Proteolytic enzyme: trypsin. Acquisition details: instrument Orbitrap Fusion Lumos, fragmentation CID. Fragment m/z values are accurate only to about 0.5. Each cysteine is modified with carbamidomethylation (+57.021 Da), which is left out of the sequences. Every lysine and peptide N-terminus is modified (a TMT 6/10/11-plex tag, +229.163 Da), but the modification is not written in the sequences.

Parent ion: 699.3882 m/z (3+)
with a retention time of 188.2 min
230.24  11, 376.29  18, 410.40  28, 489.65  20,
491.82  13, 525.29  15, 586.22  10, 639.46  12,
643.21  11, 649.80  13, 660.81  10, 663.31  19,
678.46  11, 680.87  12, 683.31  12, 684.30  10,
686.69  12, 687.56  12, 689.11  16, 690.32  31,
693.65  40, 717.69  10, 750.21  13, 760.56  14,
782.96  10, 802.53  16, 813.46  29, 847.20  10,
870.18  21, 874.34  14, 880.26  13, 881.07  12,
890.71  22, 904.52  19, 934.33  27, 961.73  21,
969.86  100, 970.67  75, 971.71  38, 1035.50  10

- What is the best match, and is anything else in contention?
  {"SSQMLQMLESSLRK": "confident"}

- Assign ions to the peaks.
  693.65 [prec-18^3+] | 410.40 [y(5)^2+] | 890.71 [y(13)^2+] | 663.31 [b(4)] | 904.52 [b(6)] | 376.29 [y(1)] | 802.53 [y(5)-17] | 639.46 [b(9)^2+] | 683.31 [b(10)^2+] | 660.81 [y(9)^2+] | 847.20 [y(12)^2+] | 1035.50 [b(7)] | 782.96 [y(11)^2+ or b(12)^2+] | 717.69 [y(10)^2+ or b(11)-18^2+]

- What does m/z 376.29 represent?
  Ion y(1) is the peak at m/z 376.29: the last residue (K), charge 1+.